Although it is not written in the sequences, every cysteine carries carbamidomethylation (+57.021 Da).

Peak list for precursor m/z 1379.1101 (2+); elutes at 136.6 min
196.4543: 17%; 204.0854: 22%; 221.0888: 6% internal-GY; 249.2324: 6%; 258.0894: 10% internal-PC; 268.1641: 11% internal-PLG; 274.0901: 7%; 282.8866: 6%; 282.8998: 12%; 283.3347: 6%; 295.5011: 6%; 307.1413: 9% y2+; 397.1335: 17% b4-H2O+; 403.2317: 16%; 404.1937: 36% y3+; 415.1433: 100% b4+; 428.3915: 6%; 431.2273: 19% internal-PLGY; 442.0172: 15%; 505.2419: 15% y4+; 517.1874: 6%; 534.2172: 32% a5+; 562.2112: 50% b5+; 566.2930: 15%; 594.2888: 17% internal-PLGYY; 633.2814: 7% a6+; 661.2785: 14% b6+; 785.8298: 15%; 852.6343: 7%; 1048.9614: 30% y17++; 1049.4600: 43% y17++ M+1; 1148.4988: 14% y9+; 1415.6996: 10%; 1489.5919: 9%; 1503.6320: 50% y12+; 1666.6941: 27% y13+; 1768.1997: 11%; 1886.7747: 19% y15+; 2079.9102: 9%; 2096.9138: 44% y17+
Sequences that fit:
- [-17.0265]-QSTDFVPLGYYPEEHFTEETPCK [0.90]
Modified residues: cyclisation to pyroglutamate on the N-terminus
Chemical formula: C125H173N27O42S
Calculated mass: 2756.1952 Da
Precursor mass error: +3.8 ppm
Explained intensity: 74%
Bonds covered: 10 of 22
Observed mass: 2756.206 Da
Stretches of unproven order: Q1-D4, P7-L8, G9-Y10, P12-E14, H15-E19, C22-K23

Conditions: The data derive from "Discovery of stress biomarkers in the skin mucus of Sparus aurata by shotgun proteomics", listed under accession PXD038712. This sample is of Sparus aurata origin. Sample details: material: skin mucus; treatment: repeated net-handling. Proteolytic enzyme: trypsin. MS/MS acquired on Q Exactive.